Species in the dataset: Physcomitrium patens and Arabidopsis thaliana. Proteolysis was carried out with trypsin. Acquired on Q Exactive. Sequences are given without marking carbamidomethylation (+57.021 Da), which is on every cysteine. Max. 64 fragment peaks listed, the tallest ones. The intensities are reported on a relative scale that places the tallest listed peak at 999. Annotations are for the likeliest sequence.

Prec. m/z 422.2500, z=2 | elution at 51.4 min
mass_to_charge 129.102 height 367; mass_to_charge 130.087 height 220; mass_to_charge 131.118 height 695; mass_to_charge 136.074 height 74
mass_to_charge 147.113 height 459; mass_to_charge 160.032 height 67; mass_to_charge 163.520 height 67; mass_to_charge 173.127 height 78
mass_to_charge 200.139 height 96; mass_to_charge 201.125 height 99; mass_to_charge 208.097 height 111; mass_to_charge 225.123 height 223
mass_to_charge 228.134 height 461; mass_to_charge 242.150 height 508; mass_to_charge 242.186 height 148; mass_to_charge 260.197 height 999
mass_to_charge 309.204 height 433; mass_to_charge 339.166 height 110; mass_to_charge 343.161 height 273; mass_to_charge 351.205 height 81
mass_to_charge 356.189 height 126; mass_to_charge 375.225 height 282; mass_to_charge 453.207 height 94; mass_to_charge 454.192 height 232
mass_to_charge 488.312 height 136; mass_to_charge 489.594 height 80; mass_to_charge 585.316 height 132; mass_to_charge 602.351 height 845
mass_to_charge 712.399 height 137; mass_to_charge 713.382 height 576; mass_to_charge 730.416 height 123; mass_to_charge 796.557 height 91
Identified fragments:
y1-H2O 129.10
y1-NH3 130.09
y1 147.11
int(NL-CO) 200.14
b2-NH3 225.12
int(NL) 228.13
b2 242.15
y2-H2O 242.19
y2 260.20
b3-NH3 339.17
int(NLD) 343.16
b3 356.19
y3 375.23
y4 488.31
y5 602.35
y6-H2O 712.40
y6-NH3 713.38
y6 730.42
Hits: {"LQNLDLK": "confident, 99%"}
Formula: C37H66N10O12
Theoretical neutral mass: 842.4862 Da
Mass error: -0.9 ppm
Explained intensity: 72%
Bond coverage: 6 of 6
Observed mass: 842.485 Da
Specificity: one end was not made by the enzyme
Order not fixed by the main ion series: none